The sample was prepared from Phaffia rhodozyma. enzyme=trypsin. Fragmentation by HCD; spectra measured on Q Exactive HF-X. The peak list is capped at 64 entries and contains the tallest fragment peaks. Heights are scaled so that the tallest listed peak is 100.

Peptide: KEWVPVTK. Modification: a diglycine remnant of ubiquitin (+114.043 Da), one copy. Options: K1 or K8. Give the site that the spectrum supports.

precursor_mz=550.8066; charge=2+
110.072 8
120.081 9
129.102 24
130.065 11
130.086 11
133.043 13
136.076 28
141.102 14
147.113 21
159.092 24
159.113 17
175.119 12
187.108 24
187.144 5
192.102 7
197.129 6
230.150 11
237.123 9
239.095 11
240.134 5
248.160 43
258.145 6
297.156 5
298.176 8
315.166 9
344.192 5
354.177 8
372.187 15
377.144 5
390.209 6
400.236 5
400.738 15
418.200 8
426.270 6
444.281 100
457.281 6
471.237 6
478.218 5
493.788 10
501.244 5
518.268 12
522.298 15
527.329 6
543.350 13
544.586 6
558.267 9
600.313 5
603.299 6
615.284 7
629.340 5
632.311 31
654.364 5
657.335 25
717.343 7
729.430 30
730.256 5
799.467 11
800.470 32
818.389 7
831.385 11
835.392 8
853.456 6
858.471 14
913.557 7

The site of modification is K1; the peptide is K(gg)EWVPVTK. The fragment evidence, y2 at 248.160, y4 at 444.281 and y6 at 729.430, agrees with K1 but not with K8.

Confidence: 0.99
Identified fragments: 444.28 = y4, 248.16 = y2, 729.43 = y6, 657.34 = b4, 129.10 = y1-H2O, 159.09 = immonium W, 147.11 = y1, 372.19 = b2, 858.47 = y7, 543.35 = y5, 130.09 = y1-NH3, 230.15 = y2-H2O, 558.27 = b3, 354.18 = b2-H2O, 298.18 = internal-PVT, 426.27 = y4-H2O, 197.13 = internal-VP, 853.46 = b6, 344.19 = a2, 629.34 = a4